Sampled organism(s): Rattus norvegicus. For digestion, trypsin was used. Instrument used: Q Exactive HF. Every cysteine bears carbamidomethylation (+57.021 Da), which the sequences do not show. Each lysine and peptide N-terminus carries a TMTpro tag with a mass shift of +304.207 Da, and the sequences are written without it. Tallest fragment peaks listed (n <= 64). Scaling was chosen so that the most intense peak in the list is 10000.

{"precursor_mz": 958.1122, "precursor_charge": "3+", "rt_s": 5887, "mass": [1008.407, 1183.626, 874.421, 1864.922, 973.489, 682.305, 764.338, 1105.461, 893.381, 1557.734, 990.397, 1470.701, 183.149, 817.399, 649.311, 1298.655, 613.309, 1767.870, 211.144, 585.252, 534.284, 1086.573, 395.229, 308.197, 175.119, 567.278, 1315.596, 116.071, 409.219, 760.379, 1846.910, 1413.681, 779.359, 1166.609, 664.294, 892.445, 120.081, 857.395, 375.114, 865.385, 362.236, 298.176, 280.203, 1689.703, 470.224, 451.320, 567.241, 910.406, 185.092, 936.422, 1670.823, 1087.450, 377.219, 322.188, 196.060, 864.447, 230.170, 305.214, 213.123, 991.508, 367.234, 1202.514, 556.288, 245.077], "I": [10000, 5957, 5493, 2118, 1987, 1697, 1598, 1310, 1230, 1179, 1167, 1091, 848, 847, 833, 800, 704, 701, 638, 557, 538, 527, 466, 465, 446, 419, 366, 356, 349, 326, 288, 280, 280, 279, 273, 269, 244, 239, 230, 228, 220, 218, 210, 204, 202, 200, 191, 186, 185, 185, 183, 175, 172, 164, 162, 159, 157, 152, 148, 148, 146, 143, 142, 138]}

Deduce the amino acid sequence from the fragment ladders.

For the precursor at m/z 958.1122 in charge state 3+, the neutral mass is 2871.315 Da.

y ladder from the C-terminus, baseline water + proton = 19.018:
y1 175.119: +156.101 = R
y2 322.188: +147.069 = F
y3 409.219: +87.031 = S
y4 556.288: +147.069 = F
y5 613.309: +57.021 = G
y6 760.379: +147.070 = F
y7 817.399: +57.020 = G
y8 874.421: +57.022 = G
y9 973.489: +99.068 = V
y10 1086.573: +113.084 = L/I
y11 1183.626: +97.053 = P
y12 1298.655: +115.029 = D
y13 1413.681: +115.026 = D
y14 1470.701: +57.020 = G
y15 1557.734: +87.033 = S
y16 1670.823: +113.089 = L/I
y17 1767.870: +97.047 = P
y18 1864.922: +97.052 = P
Taking the last y ion from MH+ leaves 1007.40 = residues left unassigned

b ions in order from the N-terminus, measured from a proton (1.007):
b1 362.236: +361.229 = G with the terminal +304.21
b3 534.284: +172.048 = a gap that could be D + G
b4 649.311: +115.027 = D
b5 764.338: +115.027 = D
b6 893.381: +129.043 = E
b7 1008.407: +115.026 = D
b8 1105.461: +97.054 = P
b9 1202.514: +97.053 = P
b10 1315.596: +113.082 = L/I
b 1689.703: +374.107 = residues left unassigned

Together the steps give G(172.048 Da)DDEDPPLSGDDPLVGGFGFSFR, with each open stretch written as its mass. Mass does not tell L from I, so L stands for either.

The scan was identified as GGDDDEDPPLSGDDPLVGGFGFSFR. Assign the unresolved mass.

- GD: calculated 172.048, observed 172.048
Calculated mass 2871.316 Da; observed 2871.315 Da.

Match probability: 99%
Ions assigned: 120.08 is Imm-F; 175.12 is y1; 183.15 is PL-CO internal; 211.14 is PL internal; 245.08 is DE internal; 298.18 is PLS internal; 305.21 is whole tag; 308.20 is PPL internal; 322.19 is y2; 362.24 is b1; 367.23 is PLVG internal; 375.11 is SGDD internal; 395.23 is PPLS internal; 409.22 is y3; 470.22 is PLSGD internal; 534.28 is b3; 556.29 is y4; 567.28 is PPLSGD internal; 585.25 is PLSGDD internal; 613.31 is y5; 649.31 is b4; 760.38 is y6; 764.34 is b5; 817.40 is y7; 857.40 is y8-NH3; 865.39 is a6; 874.42 is y8; 893.38 is b6; 973.49 is y9; 990.40 is b7-H2O; 1008.41 is b7; 1086.57 is y10; 1087.45 is b8-H2O; 1105.46 is b8; 1166.61 is y11-NH3; 1183.63 is y11; 1202.51 is b9; 1298.66 is y12; 1315.60 is b10; 1413.68 is y13; 1470.70 is y14; 1557.73 is y15; 1670.82 is y16; 1689.70 is b14; 1767.87 is y17; 1846.91 is y18-H2O; 1864.92 is y18